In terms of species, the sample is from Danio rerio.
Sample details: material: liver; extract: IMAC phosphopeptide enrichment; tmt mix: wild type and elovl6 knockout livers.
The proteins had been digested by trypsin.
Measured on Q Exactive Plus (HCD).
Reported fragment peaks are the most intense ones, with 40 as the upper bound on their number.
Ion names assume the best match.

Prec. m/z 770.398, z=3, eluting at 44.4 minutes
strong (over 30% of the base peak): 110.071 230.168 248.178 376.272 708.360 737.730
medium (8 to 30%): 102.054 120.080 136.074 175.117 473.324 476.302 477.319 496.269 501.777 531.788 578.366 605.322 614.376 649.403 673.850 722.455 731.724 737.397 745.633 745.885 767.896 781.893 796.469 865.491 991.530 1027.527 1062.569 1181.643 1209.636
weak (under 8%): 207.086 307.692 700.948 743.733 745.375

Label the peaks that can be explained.
* 102.054 = imm. E
* 110.071 = imm. H
* 120.080 = imm. F
* 230.168 = whole tag
* 307.692 = b3^2+
* 376.272 = y1
* 477.319 = y2
* 496.269 = b6^2+
* 501.777 = y7-H3PO4^2+
* 531.788 = b7^2+
* 578.366 = y3
* 605.322 = b8^2+
* 614.376 = b3
* 649.403 = y4
* 673.850 = b9^2+
* 708.360 = b10-H3PO4^2+
* 737.730 = precursor-H3PO4^3+
* 781.893 = b11-H3PO4^2+
* 796.469 = y5
* 865.491 = y6-H3PO4
* 991.530 = b6
* 1062.569 = b7
* 1181.643 = a8
* 1209.636 = b8

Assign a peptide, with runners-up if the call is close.
[+229.1629]-RIDFTEAFHS[+79.9663]FATTK[+229.1629] (99%)

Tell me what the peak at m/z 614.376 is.
m/z 614.376 is labelled b3, which refers to the first 3 residues (RID), charge 1+.

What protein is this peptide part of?
Lysosome membrane protein 2a (scarb2a, Q8JGR8), residues 477 to 491.